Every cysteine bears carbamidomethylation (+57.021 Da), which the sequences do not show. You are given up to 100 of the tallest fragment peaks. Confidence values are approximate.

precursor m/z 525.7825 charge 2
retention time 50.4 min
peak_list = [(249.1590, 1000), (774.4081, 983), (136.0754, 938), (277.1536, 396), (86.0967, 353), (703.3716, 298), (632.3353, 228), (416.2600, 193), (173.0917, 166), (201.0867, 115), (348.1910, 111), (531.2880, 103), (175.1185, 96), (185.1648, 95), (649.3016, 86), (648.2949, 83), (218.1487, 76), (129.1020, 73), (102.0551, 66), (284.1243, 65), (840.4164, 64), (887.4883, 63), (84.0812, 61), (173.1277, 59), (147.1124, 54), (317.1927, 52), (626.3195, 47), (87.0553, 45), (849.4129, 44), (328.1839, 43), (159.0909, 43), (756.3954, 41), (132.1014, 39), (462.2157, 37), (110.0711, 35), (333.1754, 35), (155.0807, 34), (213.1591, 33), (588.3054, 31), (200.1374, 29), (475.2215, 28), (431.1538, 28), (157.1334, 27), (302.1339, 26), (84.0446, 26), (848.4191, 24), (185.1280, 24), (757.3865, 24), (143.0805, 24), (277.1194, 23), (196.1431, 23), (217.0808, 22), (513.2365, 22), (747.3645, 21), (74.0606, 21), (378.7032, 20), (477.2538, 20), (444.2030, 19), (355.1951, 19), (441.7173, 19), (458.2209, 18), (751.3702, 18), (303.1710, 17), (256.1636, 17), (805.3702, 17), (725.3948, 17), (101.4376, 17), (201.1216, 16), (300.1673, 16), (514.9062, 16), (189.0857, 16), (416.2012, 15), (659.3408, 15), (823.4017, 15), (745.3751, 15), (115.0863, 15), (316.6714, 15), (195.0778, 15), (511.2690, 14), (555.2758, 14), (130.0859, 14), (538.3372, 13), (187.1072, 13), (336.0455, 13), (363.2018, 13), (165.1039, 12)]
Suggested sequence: YLAATDVAAR
Reliability: 0.99
PTMs: none | Molecular formula: C46H75N13O15 | Monoisotopic mass: 1049.5506 Da | Share of listed intensity explained: 73% | Cleavages seen: 8 of 9 | Organism: Bacillus atrophaeus | Order not shown by the fragments: none
Labelled peaks: {"immonium T": 74.06, "immonium L/I": 86.10, "internal AA-CO": 115.09, "immonium Y": 136.08, "internal AA": 143.08, "internal AT-H2O": 155.08, "internal LA-CO": 157.13, "internal AT": 173.09, "y1": 175.12, "internal LA": 185.13, "internal TD-CO": 189.09, "internal TD": 217.08, "a2": 249.16, "internal LAA": 256.16, "b2": 277.15, "y3-NH3": 300.17, "y6 2+": 316.67, "y3": 317.19, "b3": 348.19, "y8-H2O 2+": 378.70, "y4": 416.26, "y5": 531.29, "y6": 632.34, "y7": 703.37, "y8-H2O": 756.40, "y8-NH3": 757.39, "y8": 774.41, "y9": 887.49}

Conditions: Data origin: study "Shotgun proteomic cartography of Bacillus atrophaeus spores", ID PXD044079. The sample derives from Bacillus atrophaeus ATCC 9372. The sample: strain: ATCC 9372; material: spores; extract: SDS-PAGE single band, trypsin digest. The protein sample was treated with trypsin for digestion. These spectra were measured on Q Exactive HF.